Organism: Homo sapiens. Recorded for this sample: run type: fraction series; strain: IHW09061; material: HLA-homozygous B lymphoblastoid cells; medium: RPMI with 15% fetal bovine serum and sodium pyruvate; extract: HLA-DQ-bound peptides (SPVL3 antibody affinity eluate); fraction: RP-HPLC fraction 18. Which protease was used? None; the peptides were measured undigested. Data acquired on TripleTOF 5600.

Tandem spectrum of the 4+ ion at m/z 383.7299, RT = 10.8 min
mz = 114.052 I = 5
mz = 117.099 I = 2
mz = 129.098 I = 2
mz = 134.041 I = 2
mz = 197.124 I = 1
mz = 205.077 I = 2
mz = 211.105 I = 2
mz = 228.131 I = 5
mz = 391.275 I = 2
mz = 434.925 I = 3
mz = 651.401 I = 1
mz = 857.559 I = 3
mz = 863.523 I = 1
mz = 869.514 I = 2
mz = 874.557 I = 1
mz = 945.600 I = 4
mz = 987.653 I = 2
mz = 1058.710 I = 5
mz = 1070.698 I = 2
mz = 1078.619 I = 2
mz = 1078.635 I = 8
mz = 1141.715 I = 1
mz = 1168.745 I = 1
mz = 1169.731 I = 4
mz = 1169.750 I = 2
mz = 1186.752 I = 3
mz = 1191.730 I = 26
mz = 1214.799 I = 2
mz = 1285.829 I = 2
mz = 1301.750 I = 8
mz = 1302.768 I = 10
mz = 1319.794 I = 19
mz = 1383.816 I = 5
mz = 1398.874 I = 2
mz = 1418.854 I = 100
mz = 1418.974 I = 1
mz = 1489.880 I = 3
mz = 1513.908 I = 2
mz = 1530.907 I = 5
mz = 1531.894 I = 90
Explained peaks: y(1)+ +D 134.041, y(2)+ +A 205.077, y(7)+ 863.523, y(9)+ +SK 1078.635, y(10)+ +I 1191.730, y(11)+ +Q 1319.794, y(12)+ +V 1418.854, b(1)+ +(ac)-A 114.052, b(12)+ 1398.874, y(11)-H2O+ 1301.750, y(11)-NH3+ 1302.768, b(6)-H2O+ 651.401, prec+ 1531.894, internal VQ 228.131
Match: (ac)-AVQISKKRKFVAD (95%)
Calculated mass: 1530.8882 Da | Mass error: +1.5 ppm | Cleavages seen: 7 of 12 | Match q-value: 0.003 | Protein: Small ribosomal subunit protein uS3 (RPS3, P23396) | Position in protein: 2-14